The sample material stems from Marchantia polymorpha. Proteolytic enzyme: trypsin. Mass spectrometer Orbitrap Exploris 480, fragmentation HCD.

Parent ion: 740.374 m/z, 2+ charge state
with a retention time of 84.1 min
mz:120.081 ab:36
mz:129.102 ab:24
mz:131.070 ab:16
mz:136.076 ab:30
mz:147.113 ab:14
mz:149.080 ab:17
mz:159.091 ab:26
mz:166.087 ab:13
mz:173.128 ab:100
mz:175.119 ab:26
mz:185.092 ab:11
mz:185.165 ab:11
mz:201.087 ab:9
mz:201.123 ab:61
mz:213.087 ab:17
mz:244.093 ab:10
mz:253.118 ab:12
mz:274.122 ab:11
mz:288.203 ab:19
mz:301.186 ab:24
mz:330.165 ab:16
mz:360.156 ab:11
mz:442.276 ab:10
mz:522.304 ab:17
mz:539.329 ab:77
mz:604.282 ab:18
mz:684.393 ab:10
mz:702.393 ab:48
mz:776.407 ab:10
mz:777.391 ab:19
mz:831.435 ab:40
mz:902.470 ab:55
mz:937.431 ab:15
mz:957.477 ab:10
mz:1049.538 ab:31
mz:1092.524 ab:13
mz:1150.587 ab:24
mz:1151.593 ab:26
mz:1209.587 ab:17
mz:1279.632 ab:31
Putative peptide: TVETFAEYPPLGR
Posterior probability: 0.99
Modifications: none
Monoisotopic mass: 1478.7405 Da
Bonds covered: 9 of 12
Peptide ends: one end was not made by the enzyme
Labelled peaks:
mz:120.081 ab:36 = Imm-F
mz:129.102 ab:24 = none
mz:131.070 ab:16 = none
mz:136.076 ab:30 = Imm-Y
mz:147.113 ab:14 = none
mz:149.080 ab:17 = none
mz:159.091 ab:26 = none
mz:166.087 ab:13 = none
mz:173.128 ab:100 = a_2
mz:175.119 ab:26 = y_1
mz:185.092 ab:11 = none
mz:185.165 ab:11 = none
mz:201.087 ab:9 = internal-AE
mz:201.123 ab:61 = b_2
mz:213.087 ab:17 = none
mz:244.093 ab:10 = none
mz:253.118 ab:12 = none
mz:274.122 ab:11 = none
mz:288.203 ab:19 = none
mz:301.186 ab:24 = none
mz:330.165 ab:16 = b_3
mz:360.156 ab:11 = none
mz:442.276 ab:10 = y_4
mz:522.304 ab:17 = y_5-NH3
mz:539.329 ab:77 = y_5
mz:604.282 ab:18 = none
mz:684.393 ab:10 = none
mz:702.393 ab:48 = y_6
mz:776.407 ab:10 = none
mz:777.391 ab:19 = none
mz:831.435 ab:40 = y_7
mz:902.470 ab:55 = y_8
mz:937.431 ab:15 = none
mz:957.477 ab:10 = none
mz:1049.538 ab:31 = y_9
mz:1092.524 ab:13 = none
mz:1150.587 ab:24 = y_10
mz:1151.593 ab:26 = y_10 isotope
mz:1209.587 ab:17 = none
mz:1279.632 ab:31 = y_11